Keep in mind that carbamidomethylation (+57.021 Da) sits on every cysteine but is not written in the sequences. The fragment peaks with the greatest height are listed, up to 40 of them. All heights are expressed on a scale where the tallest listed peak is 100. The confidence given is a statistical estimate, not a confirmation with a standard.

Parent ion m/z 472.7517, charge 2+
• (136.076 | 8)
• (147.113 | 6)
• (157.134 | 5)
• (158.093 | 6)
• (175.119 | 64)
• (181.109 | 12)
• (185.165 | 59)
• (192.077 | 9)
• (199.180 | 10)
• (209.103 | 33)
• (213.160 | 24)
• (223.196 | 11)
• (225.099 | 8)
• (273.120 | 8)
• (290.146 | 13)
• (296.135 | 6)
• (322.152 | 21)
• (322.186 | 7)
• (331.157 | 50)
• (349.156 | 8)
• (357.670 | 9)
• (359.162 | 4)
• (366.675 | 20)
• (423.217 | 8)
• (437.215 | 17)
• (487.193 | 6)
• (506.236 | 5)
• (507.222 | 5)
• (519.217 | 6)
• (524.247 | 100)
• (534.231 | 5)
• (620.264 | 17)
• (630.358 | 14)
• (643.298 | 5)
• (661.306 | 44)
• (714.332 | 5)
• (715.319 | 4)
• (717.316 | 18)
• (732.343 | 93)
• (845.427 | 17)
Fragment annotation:
y1+ +R: 175.119
y2+ +D: 290.146
y3+ +F: 437.215
y4+ +S: 524.247
y5+ +H: 661.306
y5++: 331.157
y6+ +A: 732.343
y6++: 366.675
y7+ +L: 845.427
y7++: 423.217
b2+ +VL: 213.160
y1-NH3+: 158.093
y2-NH3+: 273.120
y4-H2O+: 506.236
y4-NH3+: 507.222
y5-H2O+: 643.298
y5-H2O++: 322.152
y6-H2O+: 714.332
y6-NH3+: 715.319
y6-H2O++: 357.670
a2+: 185.165
int(AH-CO): 181.109
int(AH): 209.103
int(HS): 225.099
int(AHS): 296.135
int(LAH): 322.186
int(HSFD): 487.193
Match: VLAHSFDR
Match confidence: 99%
Mods: none | Calculated monoisotopic mass: 943.4876 Da | Precursor mass error: +1.4 ppm | Share of listed intensity explained: 84% | Species: Cajanus cajan | Neutral mass: 943.489 Da | Order taken from the database: none

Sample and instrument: The sample was prepared from Cajanus cajan. Sample details: material: leaf. Protease for the digest: trypsin. Acquisition instrument: Q Exactive HF.